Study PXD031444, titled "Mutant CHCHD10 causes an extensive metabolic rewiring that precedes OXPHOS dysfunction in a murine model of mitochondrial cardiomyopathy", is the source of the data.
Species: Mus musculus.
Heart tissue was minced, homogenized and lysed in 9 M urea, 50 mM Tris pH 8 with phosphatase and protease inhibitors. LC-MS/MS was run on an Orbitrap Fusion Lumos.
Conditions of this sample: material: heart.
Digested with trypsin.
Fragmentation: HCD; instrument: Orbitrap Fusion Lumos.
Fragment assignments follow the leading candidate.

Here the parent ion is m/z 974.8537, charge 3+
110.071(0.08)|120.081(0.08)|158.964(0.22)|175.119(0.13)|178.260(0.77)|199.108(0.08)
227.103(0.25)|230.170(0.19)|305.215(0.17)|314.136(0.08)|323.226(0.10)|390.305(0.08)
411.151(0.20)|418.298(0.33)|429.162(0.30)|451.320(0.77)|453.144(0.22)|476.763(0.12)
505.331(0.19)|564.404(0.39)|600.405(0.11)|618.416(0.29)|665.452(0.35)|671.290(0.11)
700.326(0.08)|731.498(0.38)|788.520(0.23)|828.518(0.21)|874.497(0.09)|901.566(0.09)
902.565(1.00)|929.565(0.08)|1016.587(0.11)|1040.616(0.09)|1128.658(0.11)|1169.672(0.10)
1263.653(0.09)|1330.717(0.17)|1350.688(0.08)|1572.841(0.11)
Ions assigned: 199.108 -> int(PE-CO) | 227.103 -> int(PE) | 305.215 -> intact tag | 314.136 -> int(PES) | 390.305 -> a1 | 418.298 -> b1 | 429.162 -> int(PESD) | 451.320 -> y1 | 505.331 -> b2 | 564.404 -> y2 | 600.405 -> b3-H2O | 618.416 -> b3 | 665.452 -> y3 | 671.290 -> int(PESDLE) | 731.498 -> b4 | 788.520 -> b5 | 828.518 -> y4 | 902.565 -> b6 | 929.565 -> y5 | 1016.587 -> y6 | 1128.658 -> b8 | 1263.653 -> y8 | 1330.717 -> b10 | 1350.688 -> y9 | 1572.841 -> b12
Assignment: (tmtpro)-ISILGNPESDLESSC(cam)STYTLK(tmtpro)
Probability: 90%
Mods: a TMTpro tag on the N-terminus, carbamidomethylation on C15 and a TMTpro tag on K21
Calculated mass: 2921.5189 Da
Error: +7.0 ppm
Backbone bonds with an ion: 16 of 20
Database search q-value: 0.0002
Source protein: Adhesion G protein-coupled receptor F5 (Adgrf5, G5E8Q8)
Residues whose order the peaks leave open: P7-E8, S9-D10, L11-E12, S14-C15